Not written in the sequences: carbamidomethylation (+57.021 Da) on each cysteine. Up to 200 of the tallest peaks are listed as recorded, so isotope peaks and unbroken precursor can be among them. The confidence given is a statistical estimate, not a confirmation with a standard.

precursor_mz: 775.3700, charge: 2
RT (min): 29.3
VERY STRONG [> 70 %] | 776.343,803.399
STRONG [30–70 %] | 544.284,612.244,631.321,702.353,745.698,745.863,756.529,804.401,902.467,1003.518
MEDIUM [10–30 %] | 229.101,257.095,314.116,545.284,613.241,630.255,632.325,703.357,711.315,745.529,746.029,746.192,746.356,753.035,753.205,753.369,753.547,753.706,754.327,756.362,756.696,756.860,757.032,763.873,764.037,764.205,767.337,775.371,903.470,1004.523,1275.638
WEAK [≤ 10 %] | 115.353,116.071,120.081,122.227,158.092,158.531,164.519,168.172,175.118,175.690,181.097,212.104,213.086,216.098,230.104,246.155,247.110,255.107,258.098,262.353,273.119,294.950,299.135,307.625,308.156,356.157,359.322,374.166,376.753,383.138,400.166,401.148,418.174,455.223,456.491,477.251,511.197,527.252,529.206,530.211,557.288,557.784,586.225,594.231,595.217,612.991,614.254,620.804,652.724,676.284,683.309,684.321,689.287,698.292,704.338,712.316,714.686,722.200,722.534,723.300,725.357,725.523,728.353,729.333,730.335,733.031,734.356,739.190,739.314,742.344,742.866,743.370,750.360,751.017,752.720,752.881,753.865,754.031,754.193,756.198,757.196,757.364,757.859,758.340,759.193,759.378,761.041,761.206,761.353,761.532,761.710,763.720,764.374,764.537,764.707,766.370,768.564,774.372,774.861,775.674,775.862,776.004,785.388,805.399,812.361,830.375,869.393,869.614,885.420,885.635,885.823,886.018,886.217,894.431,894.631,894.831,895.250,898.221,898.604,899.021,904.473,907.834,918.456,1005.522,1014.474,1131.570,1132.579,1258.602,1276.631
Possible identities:
1. [Acetyl]-TMGSQTVTASPSNAR	99%
Theoretical neutral mass: 1548.7202 Da
Precursor neutral mass: 1548.725 Da
Order not fixed by the main ion series: T1-M2, G3-S4, P11-N13
Assigned peaks:
m/z 803.399: y8
m/z 631.321: y6
m/z 902.467: y9
m/z 804.401: y8 iso1
m/z 544.284: y5
m/z 1003.518: y10
m/z 702.353: y7
m/z 1004.523: y10 iso1
m/z 257.095: b2-H2O
m/z 903.470: y9 iso1
m/z 1275.638: y13
m/z 632.325: y6 iso1
m/z 630.255: b6-H2O
m/z 703.357: y7 iso1
m/z 775.371: precursor^2+
m/z 314.116: b3-H2O
m/z 545.284: y5 iso1
m/z 1276.631: y13 iso1
m/z 1131.570: y11
m/z 401.148: b4-H2O
m/z 805.399: y8 iso2
m/z 529.206: b5-H2O
m/z 904.473: y9 iso2
m/z 830.375: b8-H2O
m/z 175.118: y1
m/z 1132.579: y11 iso1
m/z 273.119: int(GSQ)
m/z 1005.522: y10 iso2
m/z 1258.602: y13-NH3
m/z 247.110: a2
m/z 530.211: b5-H2O iso1
m/z 729.333: b7-H2O
m/z 785.388: y8-H2O
m/z 730.335: b7-H2O iso1
m/z 246.155: y2
m/z 299.135: int(PSN)
m/z 527.252: y5-NH3
m/z 766.370: precursor-H2O^2+
m/z 557.288: y11-H2O^2+
m/z 258.098: b2-H2O iso1
m/z 557.784: y11-H2O^2+ iso1
m/z 255.107: int(GSQ-H2O)
m/z 374.166: int(GSQT)
m/z 116.071: a1
m/z 158.092: y1-NH3

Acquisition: The sample analysed here came from Homo sapiens. Proteolysis: trypsin. Fragmentation type: HCD.